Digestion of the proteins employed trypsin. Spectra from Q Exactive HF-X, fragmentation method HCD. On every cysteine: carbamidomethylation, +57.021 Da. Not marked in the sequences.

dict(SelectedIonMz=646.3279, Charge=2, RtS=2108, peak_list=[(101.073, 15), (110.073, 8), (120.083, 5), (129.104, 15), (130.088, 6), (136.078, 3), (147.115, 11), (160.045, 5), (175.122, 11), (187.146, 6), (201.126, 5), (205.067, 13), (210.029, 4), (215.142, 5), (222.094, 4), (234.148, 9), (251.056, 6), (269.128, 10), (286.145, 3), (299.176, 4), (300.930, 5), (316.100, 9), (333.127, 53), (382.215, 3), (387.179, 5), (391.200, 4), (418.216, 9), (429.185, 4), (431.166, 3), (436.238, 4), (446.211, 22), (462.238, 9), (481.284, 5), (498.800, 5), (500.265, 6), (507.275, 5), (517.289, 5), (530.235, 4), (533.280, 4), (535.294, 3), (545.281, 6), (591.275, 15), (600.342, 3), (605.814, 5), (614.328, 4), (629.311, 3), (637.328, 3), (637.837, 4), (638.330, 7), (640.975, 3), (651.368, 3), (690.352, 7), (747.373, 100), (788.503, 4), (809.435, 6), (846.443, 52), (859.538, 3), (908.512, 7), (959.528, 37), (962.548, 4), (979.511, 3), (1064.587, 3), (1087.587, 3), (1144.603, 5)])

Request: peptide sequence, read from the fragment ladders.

Precursor (2+) at m/z 646.3279: neutral mass 1290.641 Da.

The y ions, taken from the C-terminus, build up from water plus a proton (19.018):
y1 175.122: +156.104 = R
y3 391.200: +216.078 = a gap that may be D + T, or E + S (this step gives no order)
y4 462.238: +71.038 = A
y5 591.275: +129.037 = E
y6 690.352: +99.077 = V
y7 747.373: +57.021 = G
y8 846.443: +99.070 = V
y9 959.528: +113.085 = L/I
y10 1087.587: +128.059 = Q
y11 1144.603: +57.016 = G
The whole peptide (MH+) lies 147.05 above the last y ion, matching M(+15.99)

Here is the b series, read from the N-terminus and starting from a proton (1.007):
b2 205.067: +204.060 = a gap that may be G + M(+15.99) (this step gives no order)
b3 333.127: +128.060 = Q
b4 446.211: +113.084 = L/I
b5 545.281: +99.070 = V

That gives M(+15.99)GQLVGVEA<gap 216.078>R; these steps do not settle the rest. L = Leu or Ile.

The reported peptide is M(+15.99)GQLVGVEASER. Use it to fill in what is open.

216.078 Da is SE, whose residues add up to 216.075.
Whole peptide: calculated 1290.624 Da, measured 1290.641.

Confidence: 99%
Fragment annotation:
101.073  imm(Q)
175.122  y1
205.067  b2
269.128  b3-CH4SO
299.176  int(GQL)
316.100  b3-NH3
333.127  b3
382.215  b4-CH4SO
391.200  y3
418.216  a4
429.185  b4-NH3
446.211  b4
462.238  y4
481.284  b5-CH4SO
517.289  a5
535.294  y10-H2O++
545.281  b5
591.275  y5
614.328  prec-CH4SO++
637.328  prec-H2O++
690.352  y6
747.373  y7
846.443  y8
959.528  y9
1087.587  y10
1144.603  y11
Further peaks fit a co-eluting peptide: EVGVVASPHELR/2 at m/z 646.86, with b3 286.145, y5 651.368, y7 809.435, y8 908.512